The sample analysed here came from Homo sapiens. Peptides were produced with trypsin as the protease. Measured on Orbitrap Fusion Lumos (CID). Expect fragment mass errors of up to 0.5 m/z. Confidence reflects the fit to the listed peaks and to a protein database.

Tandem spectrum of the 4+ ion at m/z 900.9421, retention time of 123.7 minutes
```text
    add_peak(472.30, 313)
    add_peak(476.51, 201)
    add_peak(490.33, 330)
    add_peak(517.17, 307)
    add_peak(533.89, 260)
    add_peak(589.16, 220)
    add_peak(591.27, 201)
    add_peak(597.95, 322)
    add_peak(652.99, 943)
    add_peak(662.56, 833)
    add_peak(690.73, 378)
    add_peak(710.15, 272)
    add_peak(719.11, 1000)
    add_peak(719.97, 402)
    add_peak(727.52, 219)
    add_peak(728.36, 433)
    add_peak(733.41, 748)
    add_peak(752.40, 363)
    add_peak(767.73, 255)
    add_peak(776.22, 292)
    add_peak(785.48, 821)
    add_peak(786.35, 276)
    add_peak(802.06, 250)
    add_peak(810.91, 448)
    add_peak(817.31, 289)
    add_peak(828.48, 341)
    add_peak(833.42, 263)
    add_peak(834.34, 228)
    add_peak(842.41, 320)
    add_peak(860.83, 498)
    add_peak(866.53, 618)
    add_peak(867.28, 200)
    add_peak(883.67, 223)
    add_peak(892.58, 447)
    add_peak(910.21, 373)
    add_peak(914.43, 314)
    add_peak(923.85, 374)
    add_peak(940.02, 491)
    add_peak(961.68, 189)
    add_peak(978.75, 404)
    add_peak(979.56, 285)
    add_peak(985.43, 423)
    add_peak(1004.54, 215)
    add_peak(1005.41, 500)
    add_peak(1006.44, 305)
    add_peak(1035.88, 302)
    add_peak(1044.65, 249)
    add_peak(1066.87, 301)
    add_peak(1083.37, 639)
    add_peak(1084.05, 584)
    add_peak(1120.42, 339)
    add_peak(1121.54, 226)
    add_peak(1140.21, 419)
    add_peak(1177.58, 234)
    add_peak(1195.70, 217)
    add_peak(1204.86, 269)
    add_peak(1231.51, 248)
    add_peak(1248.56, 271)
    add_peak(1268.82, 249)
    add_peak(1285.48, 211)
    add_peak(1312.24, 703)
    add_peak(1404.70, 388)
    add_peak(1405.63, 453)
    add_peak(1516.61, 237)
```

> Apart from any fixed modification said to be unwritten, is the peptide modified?
Yes, as follows: a TMT 6/10/11-plex tag on the N-terminus.

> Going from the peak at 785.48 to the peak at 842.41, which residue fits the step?
A difference of 56.93 is observed; it matches glycine (G), residue mass 57.02.

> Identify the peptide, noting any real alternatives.
(tmt)-LEPSEGHSQELPWVHLQGVQDGDLEADTER
Estimated probability: 0.99

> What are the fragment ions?
y(5)+	591.27
y(7)+	833.42
y(9)+	1005.41
y(10)+	1120.42
y(11)+	1248.56
y(13)+	1404.70
y(19)++	1083.37
b(2)+	472.30
b(5)+	785.48
b(6)+	842.41
b(7)++	490.33
b(8)++	533.89
b(9)++	597.95
b(10)++	662.56
b(11)++	719.11
b(12)++	767.73
b(14)++	910.21
b(15)++	978.75
b(15)+++	652.99
b(17)+++	733.41
b(18)+++	752.40
b(23)+++	923.85
b(25)+++	1004.54
y(11)-NH3+	1231.51
b(9)-NH3+ or b(19)++	1177.58
y(27)++ or b(12)-NH3+	1516.61
b(5)+ isotope	786.35
y(9)+ isotope	1006.44
y(10)+ isotope	1121.54